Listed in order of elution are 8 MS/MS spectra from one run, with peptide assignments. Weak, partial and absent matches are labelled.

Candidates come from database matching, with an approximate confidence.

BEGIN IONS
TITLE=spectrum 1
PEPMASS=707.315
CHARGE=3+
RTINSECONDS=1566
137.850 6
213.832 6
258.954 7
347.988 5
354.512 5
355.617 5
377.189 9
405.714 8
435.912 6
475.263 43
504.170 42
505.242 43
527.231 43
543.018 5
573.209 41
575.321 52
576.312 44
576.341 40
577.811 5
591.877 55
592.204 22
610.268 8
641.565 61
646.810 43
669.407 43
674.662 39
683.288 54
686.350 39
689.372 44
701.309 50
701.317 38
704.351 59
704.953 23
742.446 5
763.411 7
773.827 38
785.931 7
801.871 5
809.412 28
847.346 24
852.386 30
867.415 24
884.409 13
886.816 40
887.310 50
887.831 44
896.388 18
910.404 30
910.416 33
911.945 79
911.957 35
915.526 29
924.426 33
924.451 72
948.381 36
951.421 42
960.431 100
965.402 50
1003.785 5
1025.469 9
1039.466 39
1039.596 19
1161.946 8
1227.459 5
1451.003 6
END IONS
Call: AETNS[Phospho]RVSGVDGYETEGIR (very low) / AETNSRVS[Phospho]GVDGYETEGIR (very low) / AET[Phospho]NSRVSGVDGYETEGIR (very low)
The fragments leave the site open.
Source protein: DNA replication licensing factor MCM6 (MCM6, Q14566)
Fragment assignments (best match): 575.321 y5, 674.662 prec-H3PO4+++, 686.350 y6-H2O, 701.309 prec-H2O+++, 704.351 y6, 867.415 y7, 884.409 b9-H3PO4, 924.426 b18-H3PO4++, 924.451 y8, 951.421 y17-H2O++, 960.431 y17++, 1039.466 y9

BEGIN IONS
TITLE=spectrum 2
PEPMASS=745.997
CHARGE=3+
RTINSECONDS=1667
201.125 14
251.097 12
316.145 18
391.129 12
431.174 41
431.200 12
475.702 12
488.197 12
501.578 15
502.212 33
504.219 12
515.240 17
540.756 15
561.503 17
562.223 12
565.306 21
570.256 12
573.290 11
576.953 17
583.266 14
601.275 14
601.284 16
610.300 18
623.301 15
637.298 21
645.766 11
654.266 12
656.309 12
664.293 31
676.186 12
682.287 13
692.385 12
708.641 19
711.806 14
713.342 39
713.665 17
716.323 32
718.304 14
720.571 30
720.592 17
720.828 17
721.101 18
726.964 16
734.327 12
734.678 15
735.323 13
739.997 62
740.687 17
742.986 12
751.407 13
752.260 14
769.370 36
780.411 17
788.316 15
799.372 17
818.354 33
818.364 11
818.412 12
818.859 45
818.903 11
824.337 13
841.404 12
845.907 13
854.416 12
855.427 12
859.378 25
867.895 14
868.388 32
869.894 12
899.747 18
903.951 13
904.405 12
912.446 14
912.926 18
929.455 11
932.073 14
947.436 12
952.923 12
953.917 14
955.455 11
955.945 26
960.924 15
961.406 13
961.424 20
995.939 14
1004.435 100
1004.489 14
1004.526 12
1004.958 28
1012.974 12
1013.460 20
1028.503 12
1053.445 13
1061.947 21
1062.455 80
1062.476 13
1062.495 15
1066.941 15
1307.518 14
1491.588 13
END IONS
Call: LDSDAVNTIESQSVS[Phospho]PDHNK (medium) / LDSDAVNTIESQS[Phospho]VSPDHNK (very low) / LDSDAVNTIES[Phospho]QSVSPDHNK (very low)
The fragments leave the site open.
Source protein: tRNA dimethylallyltransferase (TRIT1, Q9H3H1)
Fragment assignments (best match): 201.125 a2, 316.145 b3, 431.174 b4, 502.212 b5, 540.756 y10-H3PO4++, 573.290 a6, 583.266 b6-H2O, 601.284 b6, 610.300 y5, 645.766 y11-NH3++, 654.266 y11++, 713.342 prec-H3PO4+++, 739.997 prec-H2O+++, 769.370 y14-H3PO4++, 818.354 y14++, 818.859 y14++ isotope, 818.903 y15-H3PO4++, 854.416 y16-H3PO4++, 859.378 y15-NH3++, 867.895 y15++, 912.446 b9-NH3, 929.455 b9, 955.455 y18-H3PO4++, 960.924 y17++, 961.424 y17++ isotope, 995.939 y18-NH3++, 1004.435 y18++, 1012.974 y19-H3PO4++, 1053.445 y19-NH3++, 1061.947 y19++, 1307.518 y11

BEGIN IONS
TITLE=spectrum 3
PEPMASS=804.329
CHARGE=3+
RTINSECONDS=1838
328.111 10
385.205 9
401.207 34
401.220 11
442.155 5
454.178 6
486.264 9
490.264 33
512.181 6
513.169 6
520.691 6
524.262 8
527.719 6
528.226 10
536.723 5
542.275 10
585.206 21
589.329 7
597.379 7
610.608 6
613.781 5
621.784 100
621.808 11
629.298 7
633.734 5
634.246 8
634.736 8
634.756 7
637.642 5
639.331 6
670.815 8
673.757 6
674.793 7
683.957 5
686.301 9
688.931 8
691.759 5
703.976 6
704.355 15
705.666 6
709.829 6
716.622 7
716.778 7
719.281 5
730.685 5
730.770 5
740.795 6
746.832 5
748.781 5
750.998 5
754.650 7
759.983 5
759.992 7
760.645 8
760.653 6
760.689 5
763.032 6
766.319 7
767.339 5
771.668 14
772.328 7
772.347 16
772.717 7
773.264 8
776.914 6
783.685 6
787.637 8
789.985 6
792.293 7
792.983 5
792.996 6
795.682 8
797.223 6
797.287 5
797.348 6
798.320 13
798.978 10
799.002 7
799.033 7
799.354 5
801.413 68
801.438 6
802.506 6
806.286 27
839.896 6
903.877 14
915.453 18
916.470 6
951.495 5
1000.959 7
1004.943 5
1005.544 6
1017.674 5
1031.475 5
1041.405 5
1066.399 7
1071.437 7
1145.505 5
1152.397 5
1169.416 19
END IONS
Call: QHYLSS[Phospho]EDEPDDNPDVLDSR (low) / QHYLS[Phospho]SEDEPDDNPDVLDSR (low)
The fragments leave the site open.
Source protein: Biorientation of chromosomes in cell division protein 1-like 1 (BOD1L1, Q8NFC6)
Fragment assignments (best match): 328.111 int(PDD), 401.207 y7++, 442.155 int(PDDN), 454.178 b7-H2O++, 490.264 y4, 512.181 b8-NH3++, 520.691 b8++, 524.262 b4-H2O, 542.275 b4, 585.206 b9++, 589.329 y5, 621.784 y11++, 629.298 b5, 633.734 b10++, 686.301 y12++, 704.355 y6, 771.668 prec-H3PO4+++, 797.287 b13-NH3++, 798.320 prec-H2O+++, 801.413 y7, 915.453 y8, 1066.399 b18-H2O++, 1071.437 b9-H3PO4, 1145.505 y10, 1152.397 b9-NH3, 1169.416 b9

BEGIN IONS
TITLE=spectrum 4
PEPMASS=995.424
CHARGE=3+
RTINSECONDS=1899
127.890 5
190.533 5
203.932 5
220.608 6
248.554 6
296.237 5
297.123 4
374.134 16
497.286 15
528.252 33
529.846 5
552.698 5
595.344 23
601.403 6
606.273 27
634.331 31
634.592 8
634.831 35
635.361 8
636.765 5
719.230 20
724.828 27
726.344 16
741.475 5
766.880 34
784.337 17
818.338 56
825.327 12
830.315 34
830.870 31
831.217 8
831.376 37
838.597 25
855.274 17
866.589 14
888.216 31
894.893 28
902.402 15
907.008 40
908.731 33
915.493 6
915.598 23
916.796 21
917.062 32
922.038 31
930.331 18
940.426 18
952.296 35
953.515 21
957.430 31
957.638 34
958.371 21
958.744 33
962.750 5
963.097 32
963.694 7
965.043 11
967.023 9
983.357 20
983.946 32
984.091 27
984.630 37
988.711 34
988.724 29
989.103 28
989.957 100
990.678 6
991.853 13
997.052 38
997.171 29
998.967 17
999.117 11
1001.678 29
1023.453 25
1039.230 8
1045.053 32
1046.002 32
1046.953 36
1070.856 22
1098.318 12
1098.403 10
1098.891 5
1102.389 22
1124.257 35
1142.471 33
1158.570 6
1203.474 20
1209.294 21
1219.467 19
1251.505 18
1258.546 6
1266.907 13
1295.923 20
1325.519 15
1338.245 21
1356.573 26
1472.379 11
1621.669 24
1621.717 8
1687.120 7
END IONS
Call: WEETRT[Phospho]PESQPDT[Phospho]PPGTPLVSQDEK (very low) / WEETRTPES[Phospho]QPDT[Phospho]PPGTPLVSQDEK (very low) / WEETRT[Phospho]PES[Phospho]QPDTPPGTPLVSQDEK (very low) / WEET[Phospho]RTPESQPDT[Phospho]PPGTPLVSQDEK (very low)
The fragments leave the site open.
Fragment assignments (best match): 606.273 y5, 634.331 y12++, 634.831 y12++ isotope, 724.828 y13++, 830.870 y15++, 831.376 y15++ isotope, 894.893 y16++, 915.493 y8, 962.750 prec-H3PO4+++

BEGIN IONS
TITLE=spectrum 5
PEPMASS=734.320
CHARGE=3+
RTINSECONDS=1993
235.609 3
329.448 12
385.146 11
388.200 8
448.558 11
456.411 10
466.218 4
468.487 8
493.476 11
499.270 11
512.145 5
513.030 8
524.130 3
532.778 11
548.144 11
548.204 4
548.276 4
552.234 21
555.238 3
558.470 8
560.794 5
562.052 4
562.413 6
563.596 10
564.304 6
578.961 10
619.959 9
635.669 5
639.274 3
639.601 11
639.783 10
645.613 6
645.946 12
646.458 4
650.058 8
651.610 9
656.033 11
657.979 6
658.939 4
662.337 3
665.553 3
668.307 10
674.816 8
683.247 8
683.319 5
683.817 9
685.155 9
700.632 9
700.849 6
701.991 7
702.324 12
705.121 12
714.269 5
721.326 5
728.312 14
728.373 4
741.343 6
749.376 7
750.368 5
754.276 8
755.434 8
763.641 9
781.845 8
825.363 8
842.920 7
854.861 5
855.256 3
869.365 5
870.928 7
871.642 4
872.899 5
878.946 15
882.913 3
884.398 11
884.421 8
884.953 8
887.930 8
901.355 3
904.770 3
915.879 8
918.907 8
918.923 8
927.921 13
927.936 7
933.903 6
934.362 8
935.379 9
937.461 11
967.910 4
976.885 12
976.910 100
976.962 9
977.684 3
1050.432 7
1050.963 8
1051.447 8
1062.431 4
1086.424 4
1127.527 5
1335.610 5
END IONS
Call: TFSESSVWSQQSS[Phospho]RPS[Phospho]LK (low) / TFSESSVWSQQS[Phospho]SRPS[Phospho]LK (very low) / TFSESSVWSQQS[Phospho]S[Phospho]RPSLK (very low) / TFSESSVWS[Phospho]QQSSRPS[Phospho]LK (very low)
The fragments leave the site open.
Source protein: ATP-binding cassette sub-family C member 4 (ABCC4, O15439)
Fragment assignments (best match): 552.234 b5, 639.274 b6, 651.610 y16+++, 662.337 y5-H2O, 683.319 y11-H3PO4++, 683.817 y11-H3PO4++ isotope, 700.632 y17+++, 728.312 prec-H2O+++, 749.376 y6-H3PO4, 781.845 y12++, 825.363 y13++, 884.398 y15-H3PO4++, 927.921 y16-H3PO4++, 934.362 y7, 967.910 y16-H2O++, 976.910 y16++, 1050.432 y17++, 1062.431 y8

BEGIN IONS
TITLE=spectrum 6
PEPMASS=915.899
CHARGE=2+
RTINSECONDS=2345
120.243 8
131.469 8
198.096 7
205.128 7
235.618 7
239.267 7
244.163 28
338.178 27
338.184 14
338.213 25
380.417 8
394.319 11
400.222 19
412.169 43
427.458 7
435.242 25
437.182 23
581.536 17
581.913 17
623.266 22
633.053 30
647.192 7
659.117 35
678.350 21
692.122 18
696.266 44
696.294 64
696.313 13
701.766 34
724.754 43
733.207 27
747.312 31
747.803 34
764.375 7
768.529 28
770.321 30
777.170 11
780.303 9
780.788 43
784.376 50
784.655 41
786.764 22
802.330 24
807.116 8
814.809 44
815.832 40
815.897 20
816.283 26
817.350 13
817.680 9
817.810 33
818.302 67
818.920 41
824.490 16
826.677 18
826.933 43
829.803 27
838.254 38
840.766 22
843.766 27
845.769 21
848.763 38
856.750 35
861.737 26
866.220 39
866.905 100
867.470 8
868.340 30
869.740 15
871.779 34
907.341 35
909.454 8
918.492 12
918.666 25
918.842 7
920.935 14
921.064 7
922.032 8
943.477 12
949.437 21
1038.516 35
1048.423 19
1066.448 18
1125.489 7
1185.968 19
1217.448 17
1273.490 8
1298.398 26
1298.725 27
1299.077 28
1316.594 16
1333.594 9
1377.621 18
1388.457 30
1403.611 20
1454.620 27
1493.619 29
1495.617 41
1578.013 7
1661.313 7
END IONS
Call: SLHPWYGIT[Phospho]PTSS[Phospho]PK (medium) / SLHPWYGIT[Phospho]PTS[Phospho]SPK (very low)
The fragments leave the site open.
Source protein: MICAL-like protein 1 (MICALL1, Q8N3F8)
Fragment assignments (best match): 244.163 y2, 338.184 b3, 400.222 y4-H3PO4, 435.242 b4, 696.294 y6, 747.312 y12++, 784.376 b6, 815.832 y13++, 866.905 prec-H3PO4++, 949.437 y9-H3PO4, 1333.594 b11, 1493.619 y12

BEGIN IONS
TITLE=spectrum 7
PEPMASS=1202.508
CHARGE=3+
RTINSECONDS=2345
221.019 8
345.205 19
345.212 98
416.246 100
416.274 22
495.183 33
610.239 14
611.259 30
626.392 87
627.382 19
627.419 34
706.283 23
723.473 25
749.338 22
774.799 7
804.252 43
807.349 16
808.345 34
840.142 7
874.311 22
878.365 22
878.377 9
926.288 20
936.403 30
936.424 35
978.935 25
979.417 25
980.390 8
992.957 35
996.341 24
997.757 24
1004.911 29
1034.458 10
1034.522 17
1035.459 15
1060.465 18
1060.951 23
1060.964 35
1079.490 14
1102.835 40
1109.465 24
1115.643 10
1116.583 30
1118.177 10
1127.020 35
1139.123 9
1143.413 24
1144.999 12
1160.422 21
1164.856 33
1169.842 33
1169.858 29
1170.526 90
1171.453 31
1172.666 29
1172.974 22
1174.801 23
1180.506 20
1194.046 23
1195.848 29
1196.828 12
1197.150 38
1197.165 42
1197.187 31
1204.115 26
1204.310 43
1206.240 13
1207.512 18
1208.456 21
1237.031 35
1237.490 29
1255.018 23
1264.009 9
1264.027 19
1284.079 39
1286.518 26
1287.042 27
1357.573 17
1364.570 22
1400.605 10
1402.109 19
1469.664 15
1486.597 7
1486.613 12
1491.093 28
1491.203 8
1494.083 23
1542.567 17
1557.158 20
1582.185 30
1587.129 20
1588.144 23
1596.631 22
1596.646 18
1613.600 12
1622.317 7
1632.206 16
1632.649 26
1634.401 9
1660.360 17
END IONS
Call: YMAENPTAGVVQEEEEDNLEYDS[Phospho]DGNPIAPTK (low) / YMAENPTAGVVQEEEEDNLEY[Phospho]DSDGNPIAPTK (very low)
The fragments leave the site open.
Source protein: ATP-dependent RNA helicase DDX42 (DDX42, Q86XP3)
Fragment assignments (best match): 345.212 y3, 416.246 y4, 495.183 b4, 626.392 y6, 706.283 b6, 807.349 b7, 878.377 b8, 979.417 y17++, 1034.458 b10, 1079.490 y10, 1169.858 prec-H3PO4+++, 1172.974 y20++, 1196.828 prec-NH3+++, 1197.165 prec-NH3+++ isotope, 1286.518 y22++, 1357.573 y12, 1364.570 y24++, 1486.613 y13

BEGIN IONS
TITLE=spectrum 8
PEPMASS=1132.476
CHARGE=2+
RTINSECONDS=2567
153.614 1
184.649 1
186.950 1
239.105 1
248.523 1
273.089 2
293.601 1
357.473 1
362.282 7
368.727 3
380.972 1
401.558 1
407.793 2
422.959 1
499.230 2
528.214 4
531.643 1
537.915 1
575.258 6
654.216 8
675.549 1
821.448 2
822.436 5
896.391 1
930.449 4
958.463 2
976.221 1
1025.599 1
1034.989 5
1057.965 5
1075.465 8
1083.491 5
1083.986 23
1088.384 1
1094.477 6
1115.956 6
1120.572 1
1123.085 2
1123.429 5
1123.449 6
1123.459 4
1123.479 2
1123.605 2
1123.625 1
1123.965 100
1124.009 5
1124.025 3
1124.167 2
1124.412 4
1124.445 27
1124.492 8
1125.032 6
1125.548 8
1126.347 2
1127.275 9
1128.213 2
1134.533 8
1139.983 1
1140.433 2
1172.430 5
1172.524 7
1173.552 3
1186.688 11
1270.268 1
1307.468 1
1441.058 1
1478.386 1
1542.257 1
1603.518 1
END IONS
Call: QRS[Phospho]SDYQFPSS[Phospho]PFTDTLK (very low) / QRSS[Phospho]DYQFPSS[Phospho]PFTDTLK (very low) / QRS[Phospho]SDYQFPS[Phospho]SPFTDTLK (very low)
The fragments leave the site open.
Fragment assignments (best match): 654.216 b5, 821.448 y7, 1075.465 y9, 1083.491 prec-H3PO4++, 1123.459 prec-H2O++, 1123.965 prec-NH3++, 1172.430 b9-NH3, 1172.524 y10

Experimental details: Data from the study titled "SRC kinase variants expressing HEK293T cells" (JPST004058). Sample species: Homo sapiens. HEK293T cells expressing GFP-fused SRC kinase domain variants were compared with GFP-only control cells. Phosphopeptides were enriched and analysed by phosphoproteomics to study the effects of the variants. Experimental condition: strain: HEK293T; material: cell lysate; extract: TiO2 phosphopeptide enrichment; genotype: GFP only (control). Protein digestion was performed with trypsin.